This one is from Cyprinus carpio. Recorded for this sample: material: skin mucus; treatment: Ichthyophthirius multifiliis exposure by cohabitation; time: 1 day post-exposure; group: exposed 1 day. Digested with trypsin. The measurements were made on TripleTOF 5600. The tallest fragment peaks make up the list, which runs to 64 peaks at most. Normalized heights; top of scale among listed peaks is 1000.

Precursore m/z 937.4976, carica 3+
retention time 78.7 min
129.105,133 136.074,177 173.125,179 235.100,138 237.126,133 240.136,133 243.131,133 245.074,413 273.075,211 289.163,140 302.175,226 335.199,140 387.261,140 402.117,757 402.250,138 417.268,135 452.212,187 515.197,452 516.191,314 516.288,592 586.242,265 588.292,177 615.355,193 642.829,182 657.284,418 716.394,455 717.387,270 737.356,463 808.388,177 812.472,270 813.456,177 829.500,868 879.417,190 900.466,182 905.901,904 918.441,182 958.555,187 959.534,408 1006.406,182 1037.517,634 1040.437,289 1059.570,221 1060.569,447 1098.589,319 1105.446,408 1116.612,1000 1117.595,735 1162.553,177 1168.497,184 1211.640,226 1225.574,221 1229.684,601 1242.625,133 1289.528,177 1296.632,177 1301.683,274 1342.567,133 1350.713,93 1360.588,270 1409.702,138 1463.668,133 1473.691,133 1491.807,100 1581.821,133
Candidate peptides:
- SLTIDTEKATGTTYVLGTELTVNLNR - confident
Modifications: none; Theoretical neutral mass: 2809.4709 Da; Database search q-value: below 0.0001; Taxon: Cyprinus carpio
Ions assigned: imm(Y) 136.074, y2 289.163, b3 302.175, y3 402.250, y4 516.288, y5 615.355, y6 716.394, y7-NH3 812.472, y7 829.500, y8 958.555, y9 1059.570, b10 1060.569, b21++ 1098.589, y10 1116.612, b11 1117.595, y11 1229.684, b13-H2O 1301.683, y13 1491.807, b15 1581.821